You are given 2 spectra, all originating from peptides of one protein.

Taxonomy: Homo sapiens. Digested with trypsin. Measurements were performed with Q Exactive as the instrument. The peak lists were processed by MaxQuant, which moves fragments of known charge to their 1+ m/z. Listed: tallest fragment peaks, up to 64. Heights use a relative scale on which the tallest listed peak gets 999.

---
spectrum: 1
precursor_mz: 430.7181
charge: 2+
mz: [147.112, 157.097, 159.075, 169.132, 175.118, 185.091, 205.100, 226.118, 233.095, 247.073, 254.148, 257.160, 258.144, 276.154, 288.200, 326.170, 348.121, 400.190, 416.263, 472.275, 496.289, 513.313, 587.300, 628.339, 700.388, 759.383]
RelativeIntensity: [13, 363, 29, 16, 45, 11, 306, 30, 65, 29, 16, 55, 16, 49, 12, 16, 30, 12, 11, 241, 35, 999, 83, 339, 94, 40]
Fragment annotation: 175.118 y1+ +R, 288.200 y2+ +L, 416.263 y3+ +Q, 513.313 y4+ +P, 257.160 y4++, 628.339 y5+ +D, 759.383 y6+ +M, 233.095 b2+ +TM, 348.121 b3+ +D, 496.289 y4-NH3+, 205.100 a2+, 226.118 PQ internal, 247.073 MD internal
Call: TMDPQLR - secure

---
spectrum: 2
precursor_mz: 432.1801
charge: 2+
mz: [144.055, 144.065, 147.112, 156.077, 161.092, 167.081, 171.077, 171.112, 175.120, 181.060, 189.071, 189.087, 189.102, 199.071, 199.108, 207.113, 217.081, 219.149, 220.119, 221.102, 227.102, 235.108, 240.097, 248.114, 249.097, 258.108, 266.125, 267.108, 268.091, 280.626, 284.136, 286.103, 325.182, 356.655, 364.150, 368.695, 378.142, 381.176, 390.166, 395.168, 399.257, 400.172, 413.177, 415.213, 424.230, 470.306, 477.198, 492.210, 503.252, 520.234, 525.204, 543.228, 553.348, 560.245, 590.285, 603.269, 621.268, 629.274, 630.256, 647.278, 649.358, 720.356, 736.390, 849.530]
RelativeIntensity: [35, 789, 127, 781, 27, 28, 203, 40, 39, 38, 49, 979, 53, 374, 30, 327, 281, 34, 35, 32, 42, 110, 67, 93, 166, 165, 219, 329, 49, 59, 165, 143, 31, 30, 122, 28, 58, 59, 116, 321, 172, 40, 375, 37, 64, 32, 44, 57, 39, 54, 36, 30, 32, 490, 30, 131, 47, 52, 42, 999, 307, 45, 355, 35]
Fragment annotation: 156.077 y1+ +H, 284.136 y2+ +Q, 413.177 y3+ +E, 560.245 y4+ +F, 280.626 y4++, 647.278 y5+ +S, 217.081 b2+ +DT, 266.125 y2-H2O+, 267.108 y2-NH3+, 395.168 y3-H2O+, 629.274 y5-H2O+, 630.256 y5-NH3+, 199.071 b2-H2O+, 286.103 b3-H2O+, 189.087 a2+, 207.113 SF-CO internal, 235.108 SF internal, 240.097 EQ-H2O internal, 258.108 EQ internal, 364.150 SFE internal, 492.210 SFEQ internal
Call: DTSFEQH - secure

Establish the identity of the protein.
Fatty acid synthase (FASN, P49327).